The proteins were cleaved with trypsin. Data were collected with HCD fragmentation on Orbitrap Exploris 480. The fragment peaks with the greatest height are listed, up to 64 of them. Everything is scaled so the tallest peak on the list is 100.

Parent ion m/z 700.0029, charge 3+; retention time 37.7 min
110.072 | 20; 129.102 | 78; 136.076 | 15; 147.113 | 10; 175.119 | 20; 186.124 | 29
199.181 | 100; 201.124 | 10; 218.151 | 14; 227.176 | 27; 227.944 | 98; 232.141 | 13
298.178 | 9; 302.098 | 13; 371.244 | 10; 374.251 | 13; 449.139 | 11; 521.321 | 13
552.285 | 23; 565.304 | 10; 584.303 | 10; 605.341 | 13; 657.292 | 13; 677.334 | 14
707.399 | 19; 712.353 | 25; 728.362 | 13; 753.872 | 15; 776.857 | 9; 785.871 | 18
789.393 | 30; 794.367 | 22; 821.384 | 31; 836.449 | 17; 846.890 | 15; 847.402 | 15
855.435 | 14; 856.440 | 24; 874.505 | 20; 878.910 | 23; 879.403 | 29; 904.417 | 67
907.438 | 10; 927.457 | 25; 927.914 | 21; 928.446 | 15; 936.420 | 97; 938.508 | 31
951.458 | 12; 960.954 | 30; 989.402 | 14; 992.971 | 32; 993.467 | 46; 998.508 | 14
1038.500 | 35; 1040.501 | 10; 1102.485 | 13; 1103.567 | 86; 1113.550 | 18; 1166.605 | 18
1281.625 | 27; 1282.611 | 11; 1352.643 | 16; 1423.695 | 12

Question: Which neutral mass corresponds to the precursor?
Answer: First m/z − 1.00728, then × 3: 2096.987 Da.

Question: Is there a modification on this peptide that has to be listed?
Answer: Yes. On the peptide: oxidation on M6.

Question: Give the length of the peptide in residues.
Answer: 18 residues long.

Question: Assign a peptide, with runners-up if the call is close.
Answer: LLDDAM(ox)AADKSDEWFAKR, probability 99%

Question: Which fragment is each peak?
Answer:
199.181,a(2)+
936.420,y(16)++
904.417,y(16)-CH4SO++
993.467,y(17)++ iso1
1038.500,y(8)+
992.971,y(17)++
821.384,y(14)++
789.393,y(14)-CH4SO++
960.954,y(17)-CH4SO++
227.176,b(2)+
1281.625,y(10)+
712.353,y(12)++
878.910,y(15)++
927.914,y(16)-NH3++
175.119,y(1)+
707.399,y(5)+
785.871,y(13)++
1166.605,y(9)+
836.449,y(6)+
1352.643,y(11)+
753.872,y(13)-CH4SO++
657.292,b(6)-H2O+
374.251,y(3)+
302.098,internal DDA
521.321,y(4)+
1423.695,y(12)+
951.458,y(7)+
776.857,y(13)-H2O++

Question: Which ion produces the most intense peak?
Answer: The ion a(2)+ gives the peak at m/z 199.181; it corresponds to the first 2 residues (LL), charge 1+, minus CO.

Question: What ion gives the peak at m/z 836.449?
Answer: The peak at m/z 836.449 is the ion y(6)+, which here means the last 6 residues (EWFAKR), charge 1+.

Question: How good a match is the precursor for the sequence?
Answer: m/z calculated: 700.0018. Resulting error: +1.5 ppm.